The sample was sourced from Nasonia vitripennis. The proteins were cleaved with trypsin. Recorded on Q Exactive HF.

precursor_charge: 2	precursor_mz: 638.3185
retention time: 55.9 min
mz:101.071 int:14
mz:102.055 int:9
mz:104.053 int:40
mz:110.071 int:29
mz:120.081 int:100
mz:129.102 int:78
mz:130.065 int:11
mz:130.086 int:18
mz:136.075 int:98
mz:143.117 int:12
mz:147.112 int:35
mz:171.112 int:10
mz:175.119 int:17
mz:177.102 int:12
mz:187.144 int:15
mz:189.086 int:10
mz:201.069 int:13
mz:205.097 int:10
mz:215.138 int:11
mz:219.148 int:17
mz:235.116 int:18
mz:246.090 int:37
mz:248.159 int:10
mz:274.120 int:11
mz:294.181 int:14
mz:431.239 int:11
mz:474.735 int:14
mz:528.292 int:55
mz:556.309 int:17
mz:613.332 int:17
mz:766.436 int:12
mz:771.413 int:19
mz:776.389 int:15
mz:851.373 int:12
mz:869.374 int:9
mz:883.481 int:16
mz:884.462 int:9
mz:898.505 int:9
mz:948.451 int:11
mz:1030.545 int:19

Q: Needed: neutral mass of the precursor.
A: In daltons, 1274.622, from (m/z − 1.00728) × 2.

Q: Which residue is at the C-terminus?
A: Lysine, written K.

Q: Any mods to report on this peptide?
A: None to report.

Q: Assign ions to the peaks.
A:
147.112 → y1+
294.181 → y2+
431.239 → y3+
528.292 → y4+
883.481 → y7+
1030.545 → y8+
246.090 → b2+
129.102 → y1-H2O+
130.086 → y1-NH3+
235.116 → int(PH)
101.071 → immonium Q
104.053 → immonium M
110.071 → immonium H
120.081 → immonium F

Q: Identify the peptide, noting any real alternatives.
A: MNFNQLPHFK, probability 99%